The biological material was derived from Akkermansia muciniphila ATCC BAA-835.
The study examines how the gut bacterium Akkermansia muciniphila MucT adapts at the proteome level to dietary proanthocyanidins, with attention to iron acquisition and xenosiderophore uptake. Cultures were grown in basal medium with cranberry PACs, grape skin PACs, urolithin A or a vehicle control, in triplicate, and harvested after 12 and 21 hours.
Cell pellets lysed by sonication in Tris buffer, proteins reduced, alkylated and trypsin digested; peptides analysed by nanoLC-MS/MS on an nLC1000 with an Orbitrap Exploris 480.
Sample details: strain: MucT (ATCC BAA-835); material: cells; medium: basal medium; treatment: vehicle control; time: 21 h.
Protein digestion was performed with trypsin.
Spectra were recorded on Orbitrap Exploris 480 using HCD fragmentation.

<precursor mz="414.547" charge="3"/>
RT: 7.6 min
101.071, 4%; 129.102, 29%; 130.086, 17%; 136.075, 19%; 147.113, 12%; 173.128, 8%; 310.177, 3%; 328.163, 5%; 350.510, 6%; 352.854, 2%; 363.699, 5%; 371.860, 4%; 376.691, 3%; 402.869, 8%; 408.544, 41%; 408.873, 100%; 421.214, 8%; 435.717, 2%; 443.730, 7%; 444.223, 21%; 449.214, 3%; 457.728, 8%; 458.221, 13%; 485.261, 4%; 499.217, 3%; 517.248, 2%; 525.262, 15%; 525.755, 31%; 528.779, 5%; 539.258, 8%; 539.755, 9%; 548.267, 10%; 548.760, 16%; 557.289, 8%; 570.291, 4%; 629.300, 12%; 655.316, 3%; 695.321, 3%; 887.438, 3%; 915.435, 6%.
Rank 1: QGSKDRPYYK
Conf.: 0.99
Bonds covered: 8 of 9 | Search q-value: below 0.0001 | From protein: Small ribosomal subunit protein bS16 (rpsP, B2UMG5) | Observed mass: 1240.619 Da | Order taken from the database: P7-Y8
Ions assigned:
a(1) 101.071
y(1)-H2O 129.102
y(1)-NH3 130.086
imm(Y) 136.075
y(1) 147.113
y(2) 310.177
b(6)-NH3²⁺ 328.163
y(8)³⁺ 352.854
y(5)²⁺ 363.699
y(9)³⁺ 371.860
b(7)-NH3²⁺ 376.691
precursor-H2O³⁺ 408.544
precursor-NH3³⁺ 408.873
y(6)²⁺ 421.214
b(8)-H2O²⁺ 457.728
b(8)-NH3²⁺ 458.221
y(7)²⁺ 485.261
b(5)-NH3 499.217
y(8)²⁺ 528.779
b(9)-H2O²⁺ 539.258
b(9)-NH3²⁺ 539.755
b(9)²⁺ 548.267
y(9)²⁺ 557.289
y(4) 570.291
b(6)-NH3 655.316
b(8)-NH3 915.435